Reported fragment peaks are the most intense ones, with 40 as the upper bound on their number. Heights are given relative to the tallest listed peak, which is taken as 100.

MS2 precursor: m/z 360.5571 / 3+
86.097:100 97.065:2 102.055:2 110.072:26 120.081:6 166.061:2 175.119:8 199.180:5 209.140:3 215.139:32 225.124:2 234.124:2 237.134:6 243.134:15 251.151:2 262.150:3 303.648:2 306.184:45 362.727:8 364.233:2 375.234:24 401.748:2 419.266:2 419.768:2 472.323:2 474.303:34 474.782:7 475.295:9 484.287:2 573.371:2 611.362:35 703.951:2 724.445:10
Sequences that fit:
#1 LELIHVLSR, 0.99
Elemental formula: C49H86N14O13; Calculated mass: 1078.6499 Da; Precursor mass error: -0.4 ppm; Intensity explained: 91%; Bonds covered: 7 of 8; Observed mass: 1078.649 Da
What each peak is:
86.097 100 imm. L/I
97.065 2 none
102.055 2 imm. E
110.072 26 imm. H
120.081 6 none
166.061 2 none
175.119 8 y_1
199.180 5 none
209.140 3 int(HV-CO)
215.139 32 a_2
225.124 2 b_2-H2O
234.124 2 none
237.134 6 int(HV)
243.134 15 b_2
251.151 2 int(IH)
262.150 3 y_2
303.648 2 none
306.184 45 y_5^2+
362.727 8 y_6^2+
364.233 2 int(LIH)
375.234 24 y_3
401.748 2 none
419.266 2 y_7^2+
419.768 2 y_7^2+ 13C
472.323 2 none
474.303 34 y_4
474.782 7 y_8-H2O^2+
475.295 9 none
484.287 2 none
573.371 2 none
611.362 35 y_5
703.951 2 none
724.445 10 y_6

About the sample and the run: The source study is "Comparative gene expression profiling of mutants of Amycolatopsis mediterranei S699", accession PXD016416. The sample comes from Amycolatopsis mediterranei S699. The sample: material: cells. Proteolysis: trypsin. Instrument of acquisition: Q Exactive.